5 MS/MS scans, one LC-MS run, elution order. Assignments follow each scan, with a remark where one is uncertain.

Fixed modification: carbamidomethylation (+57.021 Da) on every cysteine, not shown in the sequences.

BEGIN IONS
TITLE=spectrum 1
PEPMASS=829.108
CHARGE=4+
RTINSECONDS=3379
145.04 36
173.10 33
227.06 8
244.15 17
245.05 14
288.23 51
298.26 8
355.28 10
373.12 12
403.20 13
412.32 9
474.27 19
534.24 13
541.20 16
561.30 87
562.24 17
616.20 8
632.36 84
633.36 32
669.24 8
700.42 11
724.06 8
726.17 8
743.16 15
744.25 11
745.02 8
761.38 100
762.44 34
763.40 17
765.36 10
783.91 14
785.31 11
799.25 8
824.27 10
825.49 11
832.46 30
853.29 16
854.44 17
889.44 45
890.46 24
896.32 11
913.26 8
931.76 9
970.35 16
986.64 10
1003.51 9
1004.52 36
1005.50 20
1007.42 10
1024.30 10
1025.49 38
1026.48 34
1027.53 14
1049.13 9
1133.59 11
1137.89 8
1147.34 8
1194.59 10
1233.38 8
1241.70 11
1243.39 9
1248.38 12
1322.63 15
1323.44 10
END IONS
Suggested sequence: TAMSTPHVAEPAENEQDEQDEN[Deamidated]GAEASADLR
Reliability: 90%
Alternatives: none in contention
Assignments:
145.04: a2
173.10: b2
288.23: y2
403.20: y3
474.27: y4
561.30: y5
562.24: y5 13C
632.36: y6
633.36: y6 13C
726.17: b7
761.38: y7
762.44: y7 13C
825.49: b8
832.46: y8
889.44: y9
890.46: y9 13C
1004.52: y10
1005.50: y10 13C
1007.42: b10-18
1025.49: b10
1133.59: y11
1241.70: b23^2+
1322.63: b13
1323.44: b13 13C

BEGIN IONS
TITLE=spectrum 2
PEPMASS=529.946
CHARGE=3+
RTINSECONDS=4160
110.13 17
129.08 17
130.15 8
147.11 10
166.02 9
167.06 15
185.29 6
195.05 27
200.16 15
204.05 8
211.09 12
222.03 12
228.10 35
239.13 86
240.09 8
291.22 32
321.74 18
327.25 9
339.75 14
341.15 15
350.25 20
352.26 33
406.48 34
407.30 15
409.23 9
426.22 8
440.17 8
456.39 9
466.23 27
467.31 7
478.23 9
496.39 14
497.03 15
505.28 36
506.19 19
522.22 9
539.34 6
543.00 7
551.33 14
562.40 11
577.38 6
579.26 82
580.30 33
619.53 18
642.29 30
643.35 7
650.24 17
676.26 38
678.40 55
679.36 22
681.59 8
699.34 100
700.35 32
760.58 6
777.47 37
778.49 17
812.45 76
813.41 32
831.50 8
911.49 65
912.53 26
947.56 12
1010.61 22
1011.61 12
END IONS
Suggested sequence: AIFYSACVVLGLQF
Reliability: 75%
Alternatives: other (prob. 25%)
Assignments:
166.02: y1
185.29: b2
577.38: y5
676.26: y6

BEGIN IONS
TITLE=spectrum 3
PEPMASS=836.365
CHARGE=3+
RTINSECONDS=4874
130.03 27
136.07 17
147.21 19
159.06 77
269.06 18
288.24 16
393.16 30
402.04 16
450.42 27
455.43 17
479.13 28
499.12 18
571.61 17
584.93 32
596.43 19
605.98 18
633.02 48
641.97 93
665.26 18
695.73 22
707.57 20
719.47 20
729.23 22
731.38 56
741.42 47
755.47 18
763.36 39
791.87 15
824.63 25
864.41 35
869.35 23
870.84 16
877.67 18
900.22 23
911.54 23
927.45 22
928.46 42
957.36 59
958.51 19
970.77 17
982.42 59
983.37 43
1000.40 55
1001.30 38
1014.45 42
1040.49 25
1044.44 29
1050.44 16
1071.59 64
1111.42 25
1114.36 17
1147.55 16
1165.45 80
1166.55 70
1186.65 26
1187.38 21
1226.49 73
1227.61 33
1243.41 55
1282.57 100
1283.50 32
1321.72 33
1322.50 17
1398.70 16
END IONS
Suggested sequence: HTQENCETWGVN[Deamidated]GETGTLVDMK
Reliability: 95%
Alternatives: none in contention
Assignments:
130.03: y1-17
147.21: y1
159.06: imm. W
393.16: y3
450.42: b7^2+
479.13: b4-17
633.02: y12^2+
729.23: b12^2+
763.36: y7
864.41: y8
869.35: y16^2+
1000.40: b8
1001.30: b8 13C
1050.44: y10
1147.55: y11-18
1165.45: y11
1166.55: y11 13C
1243.41: b10
1321.72: y13

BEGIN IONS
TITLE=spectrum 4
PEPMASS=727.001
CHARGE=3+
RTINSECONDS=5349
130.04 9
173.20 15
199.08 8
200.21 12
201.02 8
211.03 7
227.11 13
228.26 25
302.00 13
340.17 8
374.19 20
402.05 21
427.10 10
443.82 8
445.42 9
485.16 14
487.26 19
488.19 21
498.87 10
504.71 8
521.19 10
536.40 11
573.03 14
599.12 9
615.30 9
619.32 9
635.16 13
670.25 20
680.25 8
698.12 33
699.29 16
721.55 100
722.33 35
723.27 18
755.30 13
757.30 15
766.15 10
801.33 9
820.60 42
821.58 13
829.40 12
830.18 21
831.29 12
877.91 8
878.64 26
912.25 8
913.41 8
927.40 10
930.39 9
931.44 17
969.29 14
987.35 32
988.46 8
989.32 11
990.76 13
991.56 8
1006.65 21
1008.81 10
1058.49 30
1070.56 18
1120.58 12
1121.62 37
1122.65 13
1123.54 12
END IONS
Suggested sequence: CEHDGVMTGAN[Deamidated]GEVSFINIK
Reliability: 95%
Alternatives: none in contention
Assignments:
374.19: y3
427.10: b3
487.26: y4
599.12: b5
698.12: b6
699.29: b6 13C
721.55: y6
820.60: y7
821.58: y7 13C
829.40: b7
930.39: b8
969.29: b9-18
987.35: b9
988.46: b9 13C
1006.65: y9
1058.49: b10
1121.62: y10
1122.65: y10 13C

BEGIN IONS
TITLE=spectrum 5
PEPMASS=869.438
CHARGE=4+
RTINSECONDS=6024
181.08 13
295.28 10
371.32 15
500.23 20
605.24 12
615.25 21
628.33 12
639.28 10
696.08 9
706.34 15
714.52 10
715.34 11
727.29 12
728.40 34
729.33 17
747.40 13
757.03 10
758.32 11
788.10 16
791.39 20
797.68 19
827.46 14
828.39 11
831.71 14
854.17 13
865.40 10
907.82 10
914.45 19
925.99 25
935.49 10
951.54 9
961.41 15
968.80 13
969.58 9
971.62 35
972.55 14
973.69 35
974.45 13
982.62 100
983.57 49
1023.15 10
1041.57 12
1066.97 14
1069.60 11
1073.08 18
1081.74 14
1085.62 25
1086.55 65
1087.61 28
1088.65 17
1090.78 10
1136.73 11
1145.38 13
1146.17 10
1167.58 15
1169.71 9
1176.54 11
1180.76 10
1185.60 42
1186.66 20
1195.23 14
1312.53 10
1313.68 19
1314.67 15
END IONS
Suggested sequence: IEIHEQEAILHNFSSTNPTQVN[Deamidated]GSVIDEPVR
Reliability: 90%
Alternatives: IEIHEQEAILHNFSSTNPTQVNGSVIDEPVR via the M+1 peak (prob. 5%)
Assignments for the leading candidate:
371.32: y3
500.23: y4
615.25: y5
714.52: b12^2+
728.40: y6
729.33: y6 13C
788.10: b13^2+
827.46: y7
831.71: b14^2+
914.45: y8
971.62: y9
972.55: y9 13C
973.69: b17-18^2+
982.62: b17^2+
1081.74: y20^2+ or b19^2+
1086.55: y10
1087.61: y10 13C
1136.73: b20-18^2+
1167.58: y11-18
1176.54: b10
1185.60: y11
1186.66: y11 13C
1195.23: b21^2+
1313.68: y12 or b11

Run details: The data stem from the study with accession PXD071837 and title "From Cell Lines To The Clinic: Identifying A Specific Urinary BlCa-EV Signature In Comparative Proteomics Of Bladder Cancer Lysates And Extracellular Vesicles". Organism of origin: Homo sapiens. Protease: trypsin. Run on Orbitrap Eclipse, fragmented with HCD. Low-resolution MS/MS; allow 0.5 m/z on fragment masses.